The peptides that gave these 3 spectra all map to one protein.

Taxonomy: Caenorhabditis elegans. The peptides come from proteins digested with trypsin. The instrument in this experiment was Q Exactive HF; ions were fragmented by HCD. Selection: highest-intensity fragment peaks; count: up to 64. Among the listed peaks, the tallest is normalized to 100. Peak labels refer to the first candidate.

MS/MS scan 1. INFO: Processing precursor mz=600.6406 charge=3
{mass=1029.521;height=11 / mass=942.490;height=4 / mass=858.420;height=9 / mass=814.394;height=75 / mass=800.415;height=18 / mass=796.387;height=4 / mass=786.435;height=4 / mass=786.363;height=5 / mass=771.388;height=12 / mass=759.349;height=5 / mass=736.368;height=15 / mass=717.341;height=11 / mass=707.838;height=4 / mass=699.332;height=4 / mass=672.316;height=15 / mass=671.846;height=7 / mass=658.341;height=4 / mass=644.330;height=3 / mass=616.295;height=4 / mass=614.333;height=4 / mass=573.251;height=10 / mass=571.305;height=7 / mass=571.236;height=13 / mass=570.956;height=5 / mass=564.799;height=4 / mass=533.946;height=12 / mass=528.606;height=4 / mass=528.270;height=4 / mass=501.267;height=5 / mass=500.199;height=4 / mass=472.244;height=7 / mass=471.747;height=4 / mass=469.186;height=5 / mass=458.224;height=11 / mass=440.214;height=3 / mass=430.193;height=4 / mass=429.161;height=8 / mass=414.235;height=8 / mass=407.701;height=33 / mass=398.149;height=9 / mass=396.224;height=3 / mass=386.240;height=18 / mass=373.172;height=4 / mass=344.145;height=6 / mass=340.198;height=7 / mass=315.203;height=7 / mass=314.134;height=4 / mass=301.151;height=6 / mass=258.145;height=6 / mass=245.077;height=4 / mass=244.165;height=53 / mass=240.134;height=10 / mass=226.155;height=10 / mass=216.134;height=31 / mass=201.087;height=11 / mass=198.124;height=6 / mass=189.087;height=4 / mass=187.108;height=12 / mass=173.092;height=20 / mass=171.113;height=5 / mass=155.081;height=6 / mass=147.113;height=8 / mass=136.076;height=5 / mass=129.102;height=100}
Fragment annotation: y1 +K = 147.113; y2 +P = 244.165; y3 +A = 315.203; y4 +A = 386.240; y5 +D = 501.267; y6 +D = 616.295; y7 +T = 717.341; y8 +P = 814.394; y8++ = 407.701; y9 +K = 942.490; y9++ = 471.747; y10 +S = 1029.521; y11++ +V = 564.799; y12++ +V = 614.333; y13++ +D = 671.846; y14++ +E = 736.368; y15++ +K = 800.415; y15+++ = 533.946; b2 +AE = 201.087; b4 +KE = 458.224; b5 +D = 573.251; b6 +V = 672.316; b7 +V = 771.388; b8 +S = 858.420; b13++ = 707.838; y1-H2O = 129.102; y2-H2O = 226.155; y7-H2O = 699.332; y8-H2O = 796.387; b4-H2O = 440.214; a2 = 173.092; internal-VS = 187.108; internal-SK-H2O = 198.124; internal-SK = 216.134; internal-AAP = 240.134; internal-ED = 245.077; internal-EK = 258.145; internal-PTD = 314.134; internal-EDV = 344.145; internal-KED = 373.172; internal-SKPT = 414.235; internal-PTDD = 429.161; internal-PTDDA = 500.199; internal-PTDDAA = 571.236
Best candidate: AEKEDVVSKPTDDAAPK
ID confidence: firm, 99%

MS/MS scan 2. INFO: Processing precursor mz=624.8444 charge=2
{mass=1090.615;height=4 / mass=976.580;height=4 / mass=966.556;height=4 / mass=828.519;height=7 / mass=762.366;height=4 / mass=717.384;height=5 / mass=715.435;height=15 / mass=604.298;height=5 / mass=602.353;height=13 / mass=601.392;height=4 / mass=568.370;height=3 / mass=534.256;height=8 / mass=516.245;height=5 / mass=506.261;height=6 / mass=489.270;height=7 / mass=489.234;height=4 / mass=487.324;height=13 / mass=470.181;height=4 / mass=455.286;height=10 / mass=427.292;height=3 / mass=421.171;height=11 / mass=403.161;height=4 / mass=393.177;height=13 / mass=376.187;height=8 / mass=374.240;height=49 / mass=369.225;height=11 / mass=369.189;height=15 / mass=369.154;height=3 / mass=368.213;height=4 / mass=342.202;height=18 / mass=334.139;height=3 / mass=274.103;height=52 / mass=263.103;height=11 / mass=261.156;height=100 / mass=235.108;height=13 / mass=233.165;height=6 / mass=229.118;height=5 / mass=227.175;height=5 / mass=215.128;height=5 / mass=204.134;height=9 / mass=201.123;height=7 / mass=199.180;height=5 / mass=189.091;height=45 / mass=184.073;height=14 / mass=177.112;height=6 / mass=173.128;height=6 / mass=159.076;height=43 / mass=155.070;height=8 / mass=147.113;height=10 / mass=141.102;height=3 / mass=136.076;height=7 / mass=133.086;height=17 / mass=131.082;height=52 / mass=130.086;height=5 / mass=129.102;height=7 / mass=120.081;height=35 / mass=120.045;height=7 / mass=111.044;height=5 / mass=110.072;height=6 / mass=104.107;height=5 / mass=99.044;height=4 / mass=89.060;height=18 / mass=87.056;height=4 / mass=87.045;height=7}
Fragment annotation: y2 +KN = 261.156; y3 +L = 374.240; y4 +L = 487.324; y5 +D = 602.353; y6 +L = 715.435; y7 +L = 828.519; y9 +DF = 1090.615; b2 +SA = 159.076; b3 +D = 274.103; b4 +F = 421.171; b5 +L = 534.256; b7 +LD = 762.366; b4-H2O = 403.161; b5-H2O = 516.245; a2 = 131.082; a4 = 393.177; a5 = 506.261; internal-LL-CO = 199.180; internal-LD-CO = 201.123; internal-LL = 227.175; internal-LD = 229.118; internal-DF-CO = 235.108; internal-DF = 263.103; internal-ADF = 334.139; internal-LLD = 342.202; internal-DFL = 376.187; internal-LLDL = 455.286; internal-DFLL = 489.270; N immonium = 87.056; F immonium = 120.081
Best candidate: SADFLLDLLKN
ID confidence: firm, 99%

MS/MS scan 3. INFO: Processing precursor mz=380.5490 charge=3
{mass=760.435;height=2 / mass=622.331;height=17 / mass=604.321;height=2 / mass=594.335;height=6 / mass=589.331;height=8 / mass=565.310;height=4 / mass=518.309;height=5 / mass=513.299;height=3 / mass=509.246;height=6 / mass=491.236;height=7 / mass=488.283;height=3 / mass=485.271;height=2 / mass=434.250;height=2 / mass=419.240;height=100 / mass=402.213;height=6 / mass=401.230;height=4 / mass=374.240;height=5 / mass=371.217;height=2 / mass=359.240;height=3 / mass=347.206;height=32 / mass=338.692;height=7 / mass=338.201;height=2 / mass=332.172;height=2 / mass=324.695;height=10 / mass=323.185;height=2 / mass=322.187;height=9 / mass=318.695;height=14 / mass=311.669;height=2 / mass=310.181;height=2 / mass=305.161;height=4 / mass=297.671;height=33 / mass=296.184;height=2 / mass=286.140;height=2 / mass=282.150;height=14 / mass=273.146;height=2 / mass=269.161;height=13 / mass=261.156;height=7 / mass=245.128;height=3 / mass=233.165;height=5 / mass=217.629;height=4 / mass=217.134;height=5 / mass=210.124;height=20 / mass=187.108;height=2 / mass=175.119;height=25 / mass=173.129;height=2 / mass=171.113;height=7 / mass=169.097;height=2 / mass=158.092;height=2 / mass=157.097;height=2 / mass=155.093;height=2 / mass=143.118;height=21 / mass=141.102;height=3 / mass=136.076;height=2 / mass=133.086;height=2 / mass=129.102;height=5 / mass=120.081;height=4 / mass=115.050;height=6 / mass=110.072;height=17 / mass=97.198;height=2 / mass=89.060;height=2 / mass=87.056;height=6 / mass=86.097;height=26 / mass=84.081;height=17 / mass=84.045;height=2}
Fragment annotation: y1 +R = 175.119; y2 +F = 322.187; y3 +P = 419.240; y3++ = 210.124; y4 +V = 518.309; y6 +EI = 760.435; b3 +HK(gg)E = 509.246; b4 +I = 622.331; b4++ = 311.669; y1-NH3 = 158.092; y2-NH3 = 305.161; y3-H2O = 401.230; y3-NH3 = 402.213; b3-H2O = 491.236; b4-H2O = 604.321; a4 = 594.335; internal-PF-CO = 217.134; internal-PF = 245.128; internal-K(gg)EI = 485.271; E-H2O immonium = 84.045; L/I immonium = 86.097; H immonium = 110.072; F immonium = 120.081
Best candidate: HK(gg)EIVPFR
ID confidence: firm, 99%

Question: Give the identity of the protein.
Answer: Large ribosomal subunit protein uL22 (rpl-17, Q9BL19).

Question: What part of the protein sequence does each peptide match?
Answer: HKEIVPFR (56-63), SADFLLDLLKN (89-99), AEKEDVVSKPTDDAAPK (153-169).

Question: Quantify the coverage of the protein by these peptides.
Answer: 19% (36 of 187 residues).